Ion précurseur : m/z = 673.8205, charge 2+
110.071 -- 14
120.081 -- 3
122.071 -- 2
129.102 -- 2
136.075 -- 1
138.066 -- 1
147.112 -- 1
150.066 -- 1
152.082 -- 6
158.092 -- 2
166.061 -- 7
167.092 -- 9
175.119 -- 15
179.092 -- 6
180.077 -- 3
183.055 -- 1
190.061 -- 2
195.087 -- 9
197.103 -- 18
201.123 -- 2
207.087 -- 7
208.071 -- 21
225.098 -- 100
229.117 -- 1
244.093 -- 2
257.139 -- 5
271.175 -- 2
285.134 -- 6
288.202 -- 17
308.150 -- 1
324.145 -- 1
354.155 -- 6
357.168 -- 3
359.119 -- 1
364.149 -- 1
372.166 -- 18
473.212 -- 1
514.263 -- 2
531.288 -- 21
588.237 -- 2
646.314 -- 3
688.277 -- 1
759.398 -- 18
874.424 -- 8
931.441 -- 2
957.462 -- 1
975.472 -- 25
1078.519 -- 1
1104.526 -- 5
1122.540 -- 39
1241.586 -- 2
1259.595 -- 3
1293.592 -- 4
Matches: {"SHFTDLDNEIR": 0.99}
Formula: C57H87N17O21
Theoretical neutral mass: 1345.6262 Da
Precursor mass error: +0.2 ppm
Cleavages seen: 9 of 10
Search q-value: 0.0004
Observed mass: 1345.626 Da
Order not fixed by the main ion series: N8-E9
Assigned peaks: 175.12 = y1+ | 288.20 = y2+ | 531.29 = y4+ | 646.31 = y5+ | 759.40 = y6+ | 874.42 = y7+ | 975.47 = y8+ | 1122.54 = y9+ | 1259.60 = y10+ | 225.10 = b2+ | 372.17 = b3+ | 473.21 = b4+ | 588.24 = b5+ | 158.09 = y1-NH3+ | 271.18 = y2-NH3+ | 514.26 = y4-NH3+ | 957.46 = y8-H2O+ | 1104.53 = y9-H2O+ | 1241.59 = y10-H2O+ | 207.09 = b2-H2O+ | 354.16 = b3-H2O+ | 197.10 = a2+ | 201.12 = int(DL-CO) | 229.12 = int(DL) | 244.09 = int(NE) | 257.14 = int(HF-CO) | 285.13 = int(HF) | 359.12 = int(DNE) | 364.15 = int(FTD) | 110.07 = immonium H | 120.08 = immonium F

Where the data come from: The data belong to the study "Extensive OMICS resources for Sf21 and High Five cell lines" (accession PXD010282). Organisms in this study: Spodoptera frugiperda and Trichoplusia ni. The protease here was trypsin. Fragment peaks have been charge-reduced to 1+ wherever their charge could be determined.